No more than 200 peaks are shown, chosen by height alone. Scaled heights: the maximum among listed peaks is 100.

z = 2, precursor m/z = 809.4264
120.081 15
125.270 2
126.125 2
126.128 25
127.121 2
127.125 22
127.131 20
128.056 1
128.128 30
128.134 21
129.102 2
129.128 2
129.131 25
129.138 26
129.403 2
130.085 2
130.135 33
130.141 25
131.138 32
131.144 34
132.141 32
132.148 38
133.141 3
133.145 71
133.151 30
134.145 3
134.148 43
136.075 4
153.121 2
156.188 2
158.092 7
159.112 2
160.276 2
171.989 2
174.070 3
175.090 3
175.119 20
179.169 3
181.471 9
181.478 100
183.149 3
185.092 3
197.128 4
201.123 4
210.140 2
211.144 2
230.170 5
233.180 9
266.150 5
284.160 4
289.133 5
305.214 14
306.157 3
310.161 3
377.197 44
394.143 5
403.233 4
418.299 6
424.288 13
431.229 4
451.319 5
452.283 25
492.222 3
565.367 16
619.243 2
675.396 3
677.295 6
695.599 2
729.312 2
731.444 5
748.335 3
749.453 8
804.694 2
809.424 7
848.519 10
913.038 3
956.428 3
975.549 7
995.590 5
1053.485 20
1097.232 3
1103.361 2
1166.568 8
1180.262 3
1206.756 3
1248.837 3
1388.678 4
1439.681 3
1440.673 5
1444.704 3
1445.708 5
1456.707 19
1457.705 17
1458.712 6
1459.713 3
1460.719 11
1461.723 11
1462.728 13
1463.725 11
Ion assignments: 175.12 [y1 +R], 306.16 [y2 +M], 377.20 [y3 +A], 492.22 [y4 +D], 956.43 [y8], 1053.49 [y9 +P], 1166.57 [y10 +L], 452.28 [b1 +[TMTpro]-F], 565.37 [b2 +L], 749.45 [b4 +PS], 848.52 [b5 +V], 995.59 [b6 +F], 158.09 [y1-NH3], 289.13 [y2-NH3], 731.44 [b4-H2O], 424.29 [a1], 809.42 [precursor++], 266.15 [int PSV-H2O], 284.16 [int PSV], 394.14 [int FMD], 431.23 [int PSVF], 677.30 [int PSVFMD], 120.08 [F immonium], 305.21 [intact tag], 126.13 [reporter], 126.13 [reporter], 127.12 [reporter], 127.13 [reporter], 127.13 [reporter], 128.13 [reporter], 128.13 [reporter], 129.13 [reporter], 129.13 [reporter], 129.14 [reporter], 130.14 [reporter], 130.14 [reporter], 131.14 [reporter], 131.14 [reporter], 132.14 [reporter], 132.15 [reporter], 133.14 [reporter], 133.15 [reporter], 133.15 [reporter], 134.15 [reporter], 134.15 [reporter]
Possible identities:
1) [TMTpro]-FLPSVFMDAMR	0.99
PTMs: a TMTpro tag on the N-terminus | Formula: C68[13C]7H117N15[15N]2O18S2 | Calculated mass: 1616.8379 Da | Precursor mass error: +0.2 ppm | Intensity explained: 70%

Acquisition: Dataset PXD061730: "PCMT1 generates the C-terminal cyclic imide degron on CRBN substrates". Species in the dataset: Homo sapiens and Mus musculus. The sample: run type: fraction series; material: hippocampus; tmt channels: wild type and Crbn knockout mice (4 each); fraction: 14. Digestion: trypsin. MS instrument: Orbitrap Eclipse | fragmentation: HCD.